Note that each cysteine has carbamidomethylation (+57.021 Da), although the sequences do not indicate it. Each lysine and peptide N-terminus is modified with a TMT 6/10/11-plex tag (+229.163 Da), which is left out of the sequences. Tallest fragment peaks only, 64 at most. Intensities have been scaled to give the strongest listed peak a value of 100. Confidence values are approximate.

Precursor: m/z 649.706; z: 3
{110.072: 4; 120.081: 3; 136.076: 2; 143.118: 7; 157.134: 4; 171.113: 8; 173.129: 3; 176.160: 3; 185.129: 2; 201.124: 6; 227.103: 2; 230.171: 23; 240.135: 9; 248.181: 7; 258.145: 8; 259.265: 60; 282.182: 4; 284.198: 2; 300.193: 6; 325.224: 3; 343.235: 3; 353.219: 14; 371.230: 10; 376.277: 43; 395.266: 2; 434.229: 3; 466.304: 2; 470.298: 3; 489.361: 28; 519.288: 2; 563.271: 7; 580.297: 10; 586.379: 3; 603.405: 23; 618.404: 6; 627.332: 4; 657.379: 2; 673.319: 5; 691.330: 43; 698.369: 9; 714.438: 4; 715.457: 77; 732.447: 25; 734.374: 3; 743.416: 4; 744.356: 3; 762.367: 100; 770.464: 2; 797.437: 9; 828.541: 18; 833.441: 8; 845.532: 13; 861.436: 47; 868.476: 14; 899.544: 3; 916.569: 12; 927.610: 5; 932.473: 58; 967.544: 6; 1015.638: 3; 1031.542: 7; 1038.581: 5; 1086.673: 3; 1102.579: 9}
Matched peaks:
  376.277 y1 +K
  489.361 y2 +L
  603.405 y3 +N
  732.447 y4 +E
  845.532 y5 +I
  916.569 y6 +A
  1015.638 y7 +V
  1086.673 y8 +A
  434.229 b2 +GM(+15.99)
  563.271 b3 +E
  691.330 b4 +Q
  762.367 b5 +A
  861.436 b6 +V
  932.473 b7 +A
  1031.542 b8 +V
  1102.579 b9 +A
  586.379 y3-NH3
  714.438 y4-H2O
  899.544 y6-NH3
  627.332 b4-CH4SO
  673.319 b4-H2O
  698.369 b5-CH4SO
  744.356 b5-H2O
  797.437 b6-CH4SO
  868.476 b7-CH4SO
  967.544 b8-CH4SO
  1038.581 b9-CH4SO
  734.374 a5
  833.441 a6
  143.118 int AV-CO
  157.134 int AI-CO
  171.113 int AV
  185.129 int AI
  284.198 int VAI
  230.171 intact tag
Candidate: GM(+15.99)EQAVAVAIENLK (high)
Mods: oxidation on M2
Calculated mass: 1946.0912 Da
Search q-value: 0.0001
Precursor neutral mass: 1946.096 Da

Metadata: The sample was sourced from Bacillus subtilis PY79. Sample conditions: strain: PY79; material: mature spores; extract: high pH reversed-phase peptide fraction; fraction: 5. The enzyme used for digestion was trypsin. Run on Orbitrap Fusion.